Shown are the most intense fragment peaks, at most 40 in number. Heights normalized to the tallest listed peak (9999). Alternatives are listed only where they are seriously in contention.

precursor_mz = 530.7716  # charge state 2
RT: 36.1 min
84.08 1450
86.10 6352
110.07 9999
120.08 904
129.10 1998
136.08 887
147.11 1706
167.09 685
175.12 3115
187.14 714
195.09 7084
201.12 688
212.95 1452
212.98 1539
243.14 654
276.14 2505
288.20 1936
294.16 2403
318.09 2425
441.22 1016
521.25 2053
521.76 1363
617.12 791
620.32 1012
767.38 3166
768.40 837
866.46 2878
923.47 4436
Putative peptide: HGVFVGSAMR 0.99
Theoretical neutral mass: 1059.5284 Da; Bonds covered: 6 of 9; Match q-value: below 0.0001; Protein's organism: Bos taurus; Observed mass: 1059.529 Da; Stretches of unproven order: G6-M9
Peak assignments:
m/z 175.12: y1
m/z 521.25: y5
m/z 620.32: y6
m/z 767.38: y7
m/z 866.46: y8
m/z 923.47: y9
m/z 195.09: b2
m/z 294.16: b3
m/z 441.22: b4
m/z 276.14: b3-H2O
m/z 167.09: a2
m/z 521.76: p-H2O^2
m/z 110.07: immonium H
m/z 120.08: immonium F

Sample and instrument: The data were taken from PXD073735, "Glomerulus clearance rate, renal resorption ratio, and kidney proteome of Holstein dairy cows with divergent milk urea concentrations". This sample is of Bos taurus origin. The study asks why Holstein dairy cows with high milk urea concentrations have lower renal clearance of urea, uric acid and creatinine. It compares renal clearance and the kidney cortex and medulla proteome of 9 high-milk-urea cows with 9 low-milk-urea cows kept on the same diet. Conditions of this sample: strain: German Holstein; material: kidney cortex and medulla; medium: total mixed ration, 15% crude protein. The protease here was trypsin. Measurements were performed with Q Exactive HF as the instrument.